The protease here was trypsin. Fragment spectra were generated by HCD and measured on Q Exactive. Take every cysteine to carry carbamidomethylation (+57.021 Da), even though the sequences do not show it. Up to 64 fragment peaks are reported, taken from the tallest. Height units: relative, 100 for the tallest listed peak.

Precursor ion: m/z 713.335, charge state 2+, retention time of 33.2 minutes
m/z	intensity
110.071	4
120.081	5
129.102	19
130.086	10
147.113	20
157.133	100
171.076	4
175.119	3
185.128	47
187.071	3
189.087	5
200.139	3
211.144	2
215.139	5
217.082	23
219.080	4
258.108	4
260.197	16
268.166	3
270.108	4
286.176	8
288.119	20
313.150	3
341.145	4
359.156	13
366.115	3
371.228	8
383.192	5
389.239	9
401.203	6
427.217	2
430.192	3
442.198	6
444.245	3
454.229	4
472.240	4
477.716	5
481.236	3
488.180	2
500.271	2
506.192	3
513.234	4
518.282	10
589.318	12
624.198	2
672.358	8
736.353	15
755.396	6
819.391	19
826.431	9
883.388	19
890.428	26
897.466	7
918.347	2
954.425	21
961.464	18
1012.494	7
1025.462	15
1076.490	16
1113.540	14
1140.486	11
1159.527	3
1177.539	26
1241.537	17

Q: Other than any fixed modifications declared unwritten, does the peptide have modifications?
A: Yes. On the peptide: oxidation on M7 and oxidation on M8.

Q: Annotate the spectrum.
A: {"y(1)": 147.113, "y(2)": 260.197, "y(3)": 389.239, "y(4)": 518.282, "y(5)": 589.318, "y(6)": 736.353, "y(7)": 883.388, "y(7)++": 442.198, "y(8)": 954.425, "y(8)++": 477.716, "y(9)": 1025.462, "y(9)++": 513.234, "y(10)": 1140.486, "y(11)": 1241.537, "b(2)": 185.128, "b(3)": 286.176, "b(4)": 401.203, "b(5)": 472.240, "y(1)-H2O": 129.102, "y(1)-NH3": 130.086, "y(3)-H2O": 371.228, "y(4)-H2O": 500.271, "y(6)-CH4SO": 672.358, "y(7)-CH4SO": 819.391, "y(8)-CH4SO": 890.428, "y(9)-CH4SO": 961.464, "y(9)-CH4SO++": 481.236, "y(10)-CH4SO": 1076.490, "y(11)-CH4SO": 1177.539, "b(3)-H2O": 268.166, "b(4)-H2O": 383.192, "b(5)-H2O": 454.229, "a(2)": 157.133, "a(5)": 444.245, "int(DA)": 187.071, "int(TD-CO)": 189.087, "int(IT)": 215.139, "int(TD)": 217.082, "int(AM[Oxidation])": 219.080, "int(DAA)": 258.108, "int(TDA-H2O)": 270.108, "int(TDA)": 288.119, "int(TDAA)": 359.156, "int(AM[Oxidation]M[Oxidation])": 366.115}

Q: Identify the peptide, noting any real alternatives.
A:
* AITDAAM[Oxidation]M[Oxidation]AEELK - 99%

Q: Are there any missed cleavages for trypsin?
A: No, none.